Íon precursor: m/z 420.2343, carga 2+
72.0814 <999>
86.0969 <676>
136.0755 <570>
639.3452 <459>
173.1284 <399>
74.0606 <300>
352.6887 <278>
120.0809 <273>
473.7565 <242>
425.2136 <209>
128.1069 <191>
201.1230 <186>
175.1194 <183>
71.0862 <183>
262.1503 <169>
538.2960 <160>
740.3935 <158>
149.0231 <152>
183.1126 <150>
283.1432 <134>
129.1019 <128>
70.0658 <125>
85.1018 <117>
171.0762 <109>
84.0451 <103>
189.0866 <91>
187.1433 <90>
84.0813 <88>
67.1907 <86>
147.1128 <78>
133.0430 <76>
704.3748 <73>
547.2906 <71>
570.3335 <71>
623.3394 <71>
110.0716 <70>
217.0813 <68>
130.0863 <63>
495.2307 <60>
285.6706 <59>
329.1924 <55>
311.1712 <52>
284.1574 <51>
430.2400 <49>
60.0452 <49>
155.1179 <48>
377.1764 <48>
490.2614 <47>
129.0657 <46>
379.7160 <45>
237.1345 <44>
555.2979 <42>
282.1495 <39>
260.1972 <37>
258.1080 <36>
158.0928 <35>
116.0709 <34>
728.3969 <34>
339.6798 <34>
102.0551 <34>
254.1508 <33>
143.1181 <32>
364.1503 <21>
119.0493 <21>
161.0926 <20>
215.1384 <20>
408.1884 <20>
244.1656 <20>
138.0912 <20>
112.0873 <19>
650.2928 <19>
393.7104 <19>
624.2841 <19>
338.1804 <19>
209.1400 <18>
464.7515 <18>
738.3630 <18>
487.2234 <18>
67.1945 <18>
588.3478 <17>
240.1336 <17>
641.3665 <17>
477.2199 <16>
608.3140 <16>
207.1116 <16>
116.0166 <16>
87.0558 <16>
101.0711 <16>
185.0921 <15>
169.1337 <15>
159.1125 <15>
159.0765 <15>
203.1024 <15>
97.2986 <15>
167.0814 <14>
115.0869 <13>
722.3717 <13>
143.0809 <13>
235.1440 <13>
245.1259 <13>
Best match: VTTLSYR
Estimated probability: 0.99
Formula: C37H62N10O12
Calculated mass: 838.4549 Da
Mass error: -1.0 ppm
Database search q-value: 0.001
Protein match: Protein transport protein SEC23 (TGGT1_291680, S7VXH0)
Observed mass: 838.454 Da
Residues whose order the peaks leave open: none
Matched peaks: 175.1194 y1 +R, 338.1804 y2 +Y, 425.2136 y3 +S, 538.2960 y4 +L, 639.3452 y5 +T, 740.3935 y6 +T, 201.1230 b2 +VT, 158.0928 y1-NH3, 408.1884 y3-NH3, 311.1712 y5-H2O(2+), 183.1126 b2-H2O, 284.1574 b3-H2O, 173.1284 a2, 185.0921 int(TT-H2O), 187.1433 int(TL-CO), 203.1024 int(TT), 215.1384 int(TL), 60.0452 Imm-S, 72.0814 Imm-V, 74.0606 Imm-T, 86.0969 Imm-L/I, 112.0873 Imm-R-NH3, 136.0755 Imm-Y

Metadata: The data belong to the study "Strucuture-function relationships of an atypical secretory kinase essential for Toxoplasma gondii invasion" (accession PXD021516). Species sampled: Toxoplasma gondii GT1. Proteins were cut into peptides with trypsin. Instrument of acquisition: Q Exactive Plus.